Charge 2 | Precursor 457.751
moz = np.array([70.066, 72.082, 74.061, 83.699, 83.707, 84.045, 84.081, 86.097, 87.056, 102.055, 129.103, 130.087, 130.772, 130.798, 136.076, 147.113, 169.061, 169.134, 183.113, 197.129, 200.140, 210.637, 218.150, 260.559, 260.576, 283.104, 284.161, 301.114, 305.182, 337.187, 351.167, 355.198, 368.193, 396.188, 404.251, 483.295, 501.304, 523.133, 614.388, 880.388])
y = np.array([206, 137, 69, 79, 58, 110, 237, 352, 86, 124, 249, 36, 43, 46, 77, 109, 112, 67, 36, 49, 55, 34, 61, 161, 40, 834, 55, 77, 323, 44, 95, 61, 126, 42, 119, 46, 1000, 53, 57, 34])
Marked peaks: 70.066 immonium P, 72.082 immonium V, 84.045 immonium E-H2O, 84.081 immonium K-NH3, 86.097 immonium L/I, 87.056 immonium N, 102.055 a1, 129.103 y1-H2O, 130.087 y1-NH3, 147.113 y1, 169.061 b2-H2O, 169.134 internal PV-CO, 197.129 internal PV, 200.140 y2-H2O, 218.150 y2, 283.104 b3-H2O, 284.161 internal PVS, 301.114 b3, 305.182 y3, 355.198 internal PVSA, 396.188 b4-H2O, 404.251 y4, 483.295 y5-H2O, 501.304 y5, 614.388 y6
Putative peptide: EGNLPVSAK
Confidence in the match: high
Formula: C39H67N11O14
Calculated mass: 913.4869 Da
Cleavages seen: 6 of 8
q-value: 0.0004
Observed mass: 913.487 Da

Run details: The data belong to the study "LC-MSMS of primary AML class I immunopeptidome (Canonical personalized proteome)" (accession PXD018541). The specimen is from Homo sapiens. Sample conditions: material: leukemic blasts; clinical group: acute myeloid leukemia; extract: MHC class I peptides. Digestion: none; peptides measured without protease treatment. For these measurements the instrument was Q Exactive HF.